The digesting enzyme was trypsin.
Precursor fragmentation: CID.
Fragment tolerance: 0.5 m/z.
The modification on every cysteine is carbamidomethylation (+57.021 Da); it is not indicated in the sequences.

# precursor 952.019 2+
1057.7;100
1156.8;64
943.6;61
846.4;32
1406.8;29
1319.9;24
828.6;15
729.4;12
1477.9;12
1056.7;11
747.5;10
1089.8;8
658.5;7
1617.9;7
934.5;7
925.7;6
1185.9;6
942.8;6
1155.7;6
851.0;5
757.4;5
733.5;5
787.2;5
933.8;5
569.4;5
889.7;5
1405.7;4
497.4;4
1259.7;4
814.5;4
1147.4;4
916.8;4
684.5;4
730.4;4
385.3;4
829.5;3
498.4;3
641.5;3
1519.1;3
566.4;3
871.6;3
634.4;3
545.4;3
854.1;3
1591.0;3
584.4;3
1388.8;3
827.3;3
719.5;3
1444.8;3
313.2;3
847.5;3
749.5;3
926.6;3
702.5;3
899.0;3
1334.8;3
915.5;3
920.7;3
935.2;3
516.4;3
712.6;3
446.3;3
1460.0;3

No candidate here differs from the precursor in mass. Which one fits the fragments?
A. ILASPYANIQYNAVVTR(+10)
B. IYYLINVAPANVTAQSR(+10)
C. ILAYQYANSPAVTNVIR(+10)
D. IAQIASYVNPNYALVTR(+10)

Which one? D, IAQIASYVNPNYALVTR(+10). The matched b and y ions number 4 for A, 0 for B, 0 for C and 19 for D.

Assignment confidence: confident, 99%
Assigned peaks: y3 at 385.3 | y5 at 569.4 | y8 at 943.6 | y9 at 1057.7 | y10 at 1156.8 | y11 at 1319.9 | y12 at 1406.8 | y13 at 1477.9 | y14 at 1591.0 | b3 at 313.2 | b5 at 497.4 | b6 at 584.4 | b7 at 747.5 | b12 at 1334.8 | b13 at 1405.7 | b15 at 1617.9 | y8-H2O at 925.7 | b6-H2O at 566.4 | b7-H2O at 729.4 | a7 at 719.5 | b8-H2O or y7-H2O at 828.6 | y7 or b8 at 846.4